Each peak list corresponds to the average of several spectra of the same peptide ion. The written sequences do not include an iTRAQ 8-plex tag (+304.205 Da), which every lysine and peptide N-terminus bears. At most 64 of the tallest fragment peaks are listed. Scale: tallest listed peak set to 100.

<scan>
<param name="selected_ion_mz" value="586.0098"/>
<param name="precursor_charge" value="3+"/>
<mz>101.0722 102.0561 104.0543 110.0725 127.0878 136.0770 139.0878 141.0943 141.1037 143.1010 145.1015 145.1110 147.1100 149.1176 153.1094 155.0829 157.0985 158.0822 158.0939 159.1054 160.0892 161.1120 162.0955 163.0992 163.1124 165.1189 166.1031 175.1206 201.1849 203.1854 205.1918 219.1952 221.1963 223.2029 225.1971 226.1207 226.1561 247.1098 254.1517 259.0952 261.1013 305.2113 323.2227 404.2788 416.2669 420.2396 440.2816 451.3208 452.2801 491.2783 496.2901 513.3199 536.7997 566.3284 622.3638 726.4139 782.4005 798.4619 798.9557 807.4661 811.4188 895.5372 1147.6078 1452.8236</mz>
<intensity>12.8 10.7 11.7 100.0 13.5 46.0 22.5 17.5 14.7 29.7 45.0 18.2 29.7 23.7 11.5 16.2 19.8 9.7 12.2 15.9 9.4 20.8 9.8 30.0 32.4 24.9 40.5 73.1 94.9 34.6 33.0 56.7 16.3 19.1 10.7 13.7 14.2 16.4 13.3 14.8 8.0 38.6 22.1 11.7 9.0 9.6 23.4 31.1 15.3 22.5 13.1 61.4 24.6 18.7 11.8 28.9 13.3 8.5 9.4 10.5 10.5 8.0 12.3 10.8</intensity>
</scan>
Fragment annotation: 175.12 y1 +R; 416.27 y4 +GAL; 513.32 y5 +P; 452.28 b1 +F; 566.33 b2 +N; 811.42 b4 +MN; 622.36 b5^2 +K; 158.09 y1-17; 496.29 y5-17; 726.41 b8-17^2; 104.05 Imm-M; 305.21 whole tag
Peptide call: FNMNKPGALR (confidence 99%)
PTMs: only the fixed ones
Calculated monoisotopic mass: 1755.0075 Da
Backbone bonds with an ion: 6 of 9
Protein: Uridylate kinase (pyrH, P0A7E9)
Location: 218-227
Order not fixed by the main ion series: M3-N4, G7-L9

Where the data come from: The sample was taken from Escherichia coli. Fragmentation mode: HCD.